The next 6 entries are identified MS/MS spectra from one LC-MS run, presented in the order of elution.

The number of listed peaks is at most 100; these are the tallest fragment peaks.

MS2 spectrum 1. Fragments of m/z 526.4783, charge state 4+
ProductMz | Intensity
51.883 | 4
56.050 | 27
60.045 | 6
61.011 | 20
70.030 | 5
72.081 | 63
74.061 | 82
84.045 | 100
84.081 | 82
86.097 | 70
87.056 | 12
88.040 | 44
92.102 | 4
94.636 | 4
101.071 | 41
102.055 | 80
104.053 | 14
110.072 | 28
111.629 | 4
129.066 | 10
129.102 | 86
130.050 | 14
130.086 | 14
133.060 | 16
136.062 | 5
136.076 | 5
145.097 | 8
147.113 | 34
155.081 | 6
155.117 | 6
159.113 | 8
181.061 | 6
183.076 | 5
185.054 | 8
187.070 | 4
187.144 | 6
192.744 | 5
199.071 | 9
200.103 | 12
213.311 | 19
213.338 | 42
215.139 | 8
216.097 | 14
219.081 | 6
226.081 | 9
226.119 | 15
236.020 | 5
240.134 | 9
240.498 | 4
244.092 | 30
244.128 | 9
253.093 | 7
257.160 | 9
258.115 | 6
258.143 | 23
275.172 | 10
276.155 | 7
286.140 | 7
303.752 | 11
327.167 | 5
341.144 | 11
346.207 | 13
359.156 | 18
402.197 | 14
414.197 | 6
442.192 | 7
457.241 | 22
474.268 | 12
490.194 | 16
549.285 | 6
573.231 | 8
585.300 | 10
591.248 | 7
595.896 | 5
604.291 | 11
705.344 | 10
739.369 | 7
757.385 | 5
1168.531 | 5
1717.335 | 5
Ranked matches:
- DKDMTEDQVHDAEDQAQK, probability 0.90
Modifications: none | Mass error: -0.8 ppm | Cleavages seen: 8 of 17 | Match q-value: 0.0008 | Organism: Fructobacillus tropaeoli | Order not fixed by the main ion series: D1-K2, E6-D14
Marked peaks: 72.08 = imm V, 74.06 = y1^2, 84.05 = imm E-H2O, 84.08 = imm K-NH3, 88.04 = a1, 101.07 = imm Q, 102.06 = imm E, 104.05 = imm M, 110.07 = imm H, 129.10 = y1-H2O, 130.09 = y1-NH3, 147.11 = y1, 226.12 = b2-H2O, 244.13 = b2, 257.16 = y2-H2O, 258.14 = y2-NH3, 275.17 = y2, 286.14 = y5-H2O^2, 341.14 = b3-H2O, 346.21 = y3, 359.16 = b3, 457.24 = y4-NH3, 474.27 = y4, 490.19 = b4, 573.23 = b5-H2O, 591.25 = b5

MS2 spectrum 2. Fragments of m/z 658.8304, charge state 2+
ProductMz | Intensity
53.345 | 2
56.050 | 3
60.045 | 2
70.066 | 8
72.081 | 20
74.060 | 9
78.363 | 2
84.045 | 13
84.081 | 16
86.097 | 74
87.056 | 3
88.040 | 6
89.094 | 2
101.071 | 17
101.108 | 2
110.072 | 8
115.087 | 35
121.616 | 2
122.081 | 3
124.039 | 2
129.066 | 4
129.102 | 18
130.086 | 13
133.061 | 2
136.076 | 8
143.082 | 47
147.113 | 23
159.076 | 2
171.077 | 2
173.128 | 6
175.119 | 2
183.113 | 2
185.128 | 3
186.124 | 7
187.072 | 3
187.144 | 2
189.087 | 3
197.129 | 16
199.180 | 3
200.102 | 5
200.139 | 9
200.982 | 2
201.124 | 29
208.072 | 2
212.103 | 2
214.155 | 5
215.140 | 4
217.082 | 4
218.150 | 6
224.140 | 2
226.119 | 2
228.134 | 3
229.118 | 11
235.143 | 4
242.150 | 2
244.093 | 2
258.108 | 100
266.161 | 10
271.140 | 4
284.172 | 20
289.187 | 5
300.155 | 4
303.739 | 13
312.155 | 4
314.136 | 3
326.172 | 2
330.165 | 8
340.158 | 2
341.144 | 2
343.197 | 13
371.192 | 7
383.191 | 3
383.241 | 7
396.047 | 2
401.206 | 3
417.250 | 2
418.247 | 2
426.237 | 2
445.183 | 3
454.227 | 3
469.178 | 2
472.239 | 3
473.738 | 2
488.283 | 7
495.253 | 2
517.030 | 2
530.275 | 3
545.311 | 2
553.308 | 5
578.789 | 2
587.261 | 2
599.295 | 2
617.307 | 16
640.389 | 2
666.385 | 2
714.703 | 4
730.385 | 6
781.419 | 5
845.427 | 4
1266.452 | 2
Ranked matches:
- AADLTDLSM(+15.99)VHK, probability 0.99
Modifications: oxidation on M9 | Mass error: +1.6 ppm | Cleavages seen: 10 of 11 | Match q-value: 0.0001 | Order not fixed by the main ion series: none
Marked peaks: 60.05 = imm S, 72.08 = imm V, 74.06 = imm T, 84.08 = imm K-NH3, 86.10 = imm L/I, 88.04 = imm D, 101.11 = imm K, 110.07 = imm H, 115.09 = a2, 129.10 = y1-H2O, 130.09 = y1-NH3, 143.08 = b2, 147.11 = y1, 159.08 = internal AD-CO, 173.13 = internal LS-CO, 183.11 = internal LS-H2O, 187.07 = internal AD, 187.14 = internal LT-CO, 189.09 = internal TD-CO, 197.13 = internal LT-H2O, 201.12 = internal LS, 215.14 = internal LT, 217.08 = internal TD, 229.12 = internal DL, 258.11 = b3, 266.16 = y2-H2O, 284.17 = y2, 300.16 = internal ADL, 312.16 = internal DLT-H2O, 330.17 = internal DLT, 343.20 = a4, 371.19 = b4, 383.24 = y3, 401.21 = internal ADLT, 454.23 = b5-H2O, 472.24 = b5, 473.74 = y8^2, 530.28 = y4, 553.31 = y5-CH4SO, 578.79 = y10-H2O^2, 587.26 = b6, 599.30 = y5-H2O, 617.31 = y5, 730.39 = y6, 781.42 = y7-CH4SO

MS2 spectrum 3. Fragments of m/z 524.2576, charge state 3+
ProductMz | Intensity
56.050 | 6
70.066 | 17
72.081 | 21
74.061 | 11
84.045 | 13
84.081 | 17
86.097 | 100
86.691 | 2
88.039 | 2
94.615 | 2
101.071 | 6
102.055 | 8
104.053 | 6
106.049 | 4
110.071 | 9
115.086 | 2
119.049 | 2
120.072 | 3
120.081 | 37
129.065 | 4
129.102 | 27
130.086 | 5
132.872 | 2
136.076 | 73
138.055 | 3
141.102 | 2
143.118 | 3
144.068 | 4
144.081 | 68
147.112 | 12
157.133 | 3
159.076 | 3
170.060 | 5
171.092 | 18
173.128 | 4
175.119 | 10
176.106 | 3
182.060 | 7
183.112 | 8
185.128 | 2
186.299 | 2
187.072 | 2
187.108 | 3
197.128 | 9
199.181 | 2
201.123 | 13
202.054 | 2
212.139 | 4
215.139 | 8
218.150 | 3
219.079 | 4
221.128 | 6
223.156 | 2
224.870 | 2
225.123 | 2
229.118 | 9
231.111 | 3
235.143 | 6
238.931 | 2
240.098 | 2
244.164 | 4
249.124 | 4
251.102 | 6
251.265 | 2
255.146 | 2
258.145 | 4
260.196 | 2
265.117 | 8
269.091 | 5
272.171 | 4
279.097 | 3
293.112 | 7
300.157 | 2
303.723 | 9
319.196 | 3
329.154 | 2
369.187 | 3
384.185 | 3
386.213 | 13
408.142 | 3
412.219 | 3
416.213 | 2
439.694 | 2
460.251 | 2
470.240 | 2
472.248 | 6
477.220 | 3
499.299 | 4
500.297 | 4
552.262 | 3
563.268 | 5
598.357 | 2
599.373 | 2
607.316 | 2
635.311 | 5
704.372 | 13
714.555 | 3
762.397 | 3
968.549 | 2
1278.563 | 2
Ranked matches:
- LDYEAM(+15.99)KPFSTPR, probability 0.95
Modifications: oxidation on M6 | Mass error: +0.8 ppm | Cleavages seen: 6 of 12 | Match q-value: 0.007 | Organism: Fructobacillus tropaeoli | Order not fixed by the main ion series: L1-D2, Y3-K7, S10-T11
Marked peaks: 70.07 = imm P, 74.06 = imm T, 84.05 = imm E-H2O, 84.08 = imm K-NH3, 86.10 = imm L/I, 88.04 = imm D, 102.06 = imm E, 104.05 = imm M, 120.08 = imm F, 136.08 = imm Y, 175.12 = y1, 201.12 = a2, 229.12 = b2, 255.15 = y2-NH3, 272.17 = y2, 408.14 = internal DYE, 460.25 = y4, 607.32 = y5, 704.37 = y6

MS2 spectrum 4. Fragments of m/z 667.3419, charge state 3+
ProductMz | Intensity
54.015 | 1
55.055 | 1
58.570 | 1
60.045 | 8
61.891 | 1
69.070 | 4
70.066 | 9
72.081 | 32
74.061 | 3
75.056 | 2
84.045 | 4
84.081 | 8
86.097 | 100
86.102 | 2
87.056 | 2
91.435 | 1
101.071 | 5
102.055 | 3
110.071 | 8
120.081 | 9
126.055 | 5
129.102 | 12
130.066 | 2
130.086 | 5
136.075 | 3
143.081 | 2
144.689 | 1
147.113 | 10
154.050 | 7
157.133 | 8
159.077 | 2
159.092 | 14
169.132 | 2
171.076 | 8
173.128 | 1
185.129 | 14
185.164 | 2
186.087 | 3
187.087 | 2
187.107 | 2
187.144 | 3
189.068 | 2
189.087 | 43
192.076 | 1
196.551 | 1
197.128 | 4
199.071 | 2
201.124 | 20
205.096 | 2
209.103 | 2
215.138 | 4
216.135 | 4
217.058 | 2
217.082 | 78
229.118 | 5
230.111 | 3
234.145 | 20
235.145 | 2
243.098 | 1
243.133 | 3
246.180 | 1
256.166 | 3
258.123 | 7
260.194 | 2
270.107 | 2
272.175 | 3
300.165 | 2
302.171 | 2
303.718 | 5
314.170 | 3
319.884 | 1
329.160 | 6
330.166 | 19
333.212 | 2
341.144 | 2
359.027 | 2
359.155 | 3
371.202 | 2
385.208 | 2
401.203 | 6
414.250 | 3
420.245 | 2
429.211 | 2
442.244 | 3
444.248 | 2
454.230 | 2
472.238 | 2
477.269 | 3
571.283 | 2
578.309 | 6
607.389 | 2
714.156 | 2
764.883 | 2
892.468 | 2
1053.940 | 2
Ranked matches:
- SEIAAWLEAHGASVTGSVSK, probability 0.99
Modifications: none | Mass error: +1.4 ppm | Cleavages seen: 11 of 19 | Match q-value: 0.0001 | Organism: Fructobacillus tropaeoli | Order not fixed by the main ion series: S1-E2, W6-H10, G11-V14
Marked peaks: 60.05 = a1, 72.08 = imm V, 74.06 = y1^2, 84.05 = imm E-H2O, 84.08 = imm K-NH3, 86.10 = imm L/I, 102.06 = imm E, 110.07 = imm H, 129.10 = y1-H2O, 130.09 = y1-NH3, 143.08 = internal AA, 147.11 = y1, 157.13 = internal IA-CO, 159.08 = internal AS, 159.09 = imm W, 173.13 = internal VT-CO, 185.13 = internal IA, 187.11 = internal SV, 189.09 = a2, 199.07 = b2-H2O, 201.12 = internal VT, 209.10 = internal AH, 215.14 = internal EI-CO, 216.14 = y2-H2O, 217.08 = b2, 234.15 = y2, 243.13 = internal EI, 256.17 = internal IAA, 258.12 = internal AW, 302.17 = a3, 314.17 = internal EIA, 329.16 = internal AAW, 330.17 = b3, 333.21 = y3, 385.21 = internal EIAA, 401.20 = b4, 420.25 = y4, 429.21 = internal WLE, 442.24 = internal IAAW, 444.25 = a5, 454.23 = b5-H2O, 472.24 = b5, 477.27 = y5, 578.31 = y6, 764.88 = y15^2, 892.47 = y10

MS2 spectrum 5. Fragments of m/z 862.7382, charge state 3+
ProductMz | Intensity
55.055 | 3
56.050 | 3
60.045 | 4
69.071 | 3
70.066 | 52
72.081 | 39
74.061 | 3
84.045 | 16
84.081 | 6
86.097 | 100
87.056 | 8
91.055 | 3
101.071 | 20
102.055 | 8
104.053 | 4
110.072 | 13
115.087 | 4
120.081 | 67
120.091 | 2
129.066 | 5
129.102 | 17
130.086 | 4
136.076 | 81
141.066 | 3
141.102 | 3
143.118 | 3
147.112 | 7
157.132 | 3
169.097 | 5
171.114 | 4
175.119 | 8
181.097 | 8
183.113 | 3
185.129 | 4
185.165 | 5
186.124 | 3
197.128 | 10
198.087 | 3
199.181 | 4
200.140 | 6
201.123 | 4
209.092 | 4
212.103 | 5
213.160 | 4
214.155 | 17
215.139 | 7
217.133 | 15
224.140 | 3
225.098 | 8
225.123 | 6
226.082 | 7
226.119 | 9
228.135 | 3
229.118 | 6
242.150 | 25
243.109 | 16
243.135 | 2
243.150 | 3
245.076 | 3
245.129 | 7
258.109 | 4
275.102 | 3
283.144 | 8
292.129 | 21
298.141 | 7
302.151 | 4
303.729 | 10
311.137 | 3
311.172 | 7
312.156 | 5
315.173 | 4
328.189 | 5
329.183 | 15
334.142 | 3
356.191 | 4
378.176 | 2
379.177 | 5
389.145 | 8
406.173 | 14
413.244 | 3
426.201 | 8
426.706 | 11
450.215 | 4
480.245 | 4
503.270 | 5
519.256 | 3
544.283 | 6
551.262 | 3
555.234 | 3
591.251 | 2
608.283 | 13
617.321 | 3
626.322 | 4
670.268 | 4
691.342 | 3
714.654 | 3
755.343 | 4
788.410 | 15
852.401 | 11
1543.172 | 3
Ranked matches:
- QLSPAEQEDAFYQNLPFGTAGM(+15.99)R, probability 0.90
Modifications: oxidation on M22 | Mass error: +2.8 ppm | Cleavages seen: 10 of 22 | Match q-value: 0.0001 | Organism: Fructobacillus tropaeoli | Order not fixed by the main ion series: Q1-L2, P4-E6, Q7-L15, G21-M22
Marked peaks: 60.05 = imm S, 70.07 = imm P, 74.06 = imm T, 84.05 = imm E-H2O, 86.10 = imm L/I, 87.06 = imm N, 101.07 = a1, 102.06 = imm E, 104.05 = imm M, 120.08 = imm F, 129.07 = internal AG, 136.08 = imm Y, 141.10 = internal PA-CO, 169.10 = internal PA, 175.12 = y1, 183.11 = internal LS-H2O, 200.14 = internal NL-CO, 201.12 = internal LS, 214.16 = a2, 217.13 = internal PF-CO, 224.14 = b2-H2O, 225.12 = b2-NH3, 228.14 = internal NL, 242.15 = b2, 243.11 = internal QN, 245.08 = internal ED, 245.13 = internal PF, 258.11 = internal EQ, 283.14 = internal FY-CO, 292.13 = internal YQ, 298.14 = internal PAE, 302.15 = internal PFG, 311.14 = internal FY, 311.17 = b3-H2O, 312.16 = b3-NH3, 329.18 = b3, 334.14 = internal DAF, 356.19 = internal QNL, 378.18 = y7^2, 379.18 = y3, 406.17 = internal YQN, 426.20 = internal PAEQ, 426.71 = y8^2, 450.22 = y4, 480.25 = b5-NH3, 519.26 = internal YQNL, 544.28 = y6-CH4SO, 551.26 = y5, 591.25 = y6-NH3, 608.28 = y6, 626.32 = b6, 670.27 = internal PAEQED, 755.34 = y7, 788.41 = y8-CH4SO, 852.40 = y8

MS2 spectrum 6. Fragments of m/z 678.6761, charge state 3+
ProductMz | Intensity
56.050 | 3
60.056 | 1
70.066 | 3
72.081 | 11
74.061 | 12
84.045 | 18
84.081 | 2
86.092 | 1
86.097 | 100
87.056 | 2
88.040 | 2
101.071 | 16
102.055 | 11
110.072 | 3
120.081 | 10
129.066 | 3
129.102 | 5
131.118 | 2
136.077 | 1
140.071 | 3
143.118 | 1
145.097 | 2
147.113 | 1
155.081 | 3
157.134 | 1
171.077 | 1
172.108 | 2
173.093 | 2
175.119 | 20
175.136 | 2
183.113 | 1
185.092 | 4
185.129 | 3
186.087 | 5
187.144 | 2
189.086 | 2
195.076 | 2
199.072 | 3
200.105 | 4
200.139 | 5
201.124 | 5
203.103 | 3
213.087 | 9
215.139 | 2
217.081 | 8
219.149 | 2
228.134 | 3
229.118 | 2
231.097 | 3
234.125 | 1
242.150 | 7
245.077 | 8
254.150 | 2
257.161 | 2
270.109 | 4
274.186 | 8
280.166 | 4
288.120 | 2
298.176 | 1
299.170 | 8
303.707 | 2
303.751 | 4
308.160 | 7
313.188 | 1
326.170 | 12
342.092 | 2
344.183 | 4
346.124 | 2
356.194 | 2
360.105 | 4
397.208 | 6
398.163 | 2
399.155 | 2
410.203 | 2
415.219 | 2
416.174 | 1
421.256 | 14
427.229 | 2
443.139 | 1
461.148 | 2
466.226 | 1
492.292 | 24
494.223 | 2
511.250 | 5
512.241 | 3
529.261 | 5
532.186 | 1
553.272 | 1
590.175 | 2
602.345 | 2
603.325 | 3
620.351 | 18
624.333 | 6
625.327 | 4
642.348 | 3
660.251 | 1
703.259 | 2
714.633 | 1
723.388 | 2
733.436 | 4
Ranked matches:
- ETLANIQATDEDLQAFVR, probability 0.99
Modifications: none | Mass error: -0.0 ppm | Cleavages seen: 11 of 17 | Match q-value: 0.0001 | Organism: Fructobacillus tropaeoli | Order not fixed by the main ion series: E1-T2, Q7-D12
Marked peaks: 72.08 = imm V, 74.06 = imm T, 84.05 = imm E-H2O, 86.10 = imm L/I, 87.06 = imm N, 88.04 = imm D, 101.07 = imm Q, 102.06 = a1, 120.08 = imm F, 145.10 = internal AT-CO, 155.08 = internal AT-H2O, 157.13 = internal LA-CO, 172.11 = internal QA-CO, 173.09 = internal AT, 175.12 = y1, 185.13 = internal LA, 186.09 = internal AN, 187.14 = internal TL-CO, 189.09 = internal TD-CO, 199.07 = internal TD-H2O, 200.11 = internal QA, 200.14 = internal NI-CO, 201.12 = internal DL-CO, 203.10 = a2, 213.09 = b2-H2O, 215.14 = internal TL, 217.08 = internal TD, 228.13 = internal NI, 229.12 = internal DL, 231.10 = b2, 242.15 = internal IQ, 245.08 = internal DE, 257.16 = y2-NH3, 270.11 = internal ATD-H2O, 274.19 = y2, 288.12 = internal ATD, 299.17 = internal LAN, 313.19 = internal IQA, 326.17 = b3-H2O, 342.09 = internal DED-H2O, 344.18 = b3, 346.12 = internal TDE, 356.19 = internal NIQ, 360.11 = internal DED, 397.21 = b4-H2O, 415.22 = b4, 416.17 = internal QATD, 421.26 = y3, 427.23 = internal ANIQ, 461.15 = internal TDED, 492.29 = y4, 511.25 = b5-H2O, 529.26 = b5, 603.33 = y5-NH3, 620.35 = y5, 624.33 = b6-H2O, 642.35 = b6, 733.44 = y6

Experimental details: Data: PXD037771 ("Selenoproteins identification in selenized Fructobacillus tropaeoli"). The sample was obtained from Fructobacillus tropaeoli. Sample details: strain: CRL 2034; material: cell-free extract; medium: MRSf; time: 24 h growth; extract: size-exclusion chromatography selenium peak fraction, trypsin digest. The peptides come from proteins digested with trypsin. Instrument used: Q Exactive HF. Fragmentation used: HCD.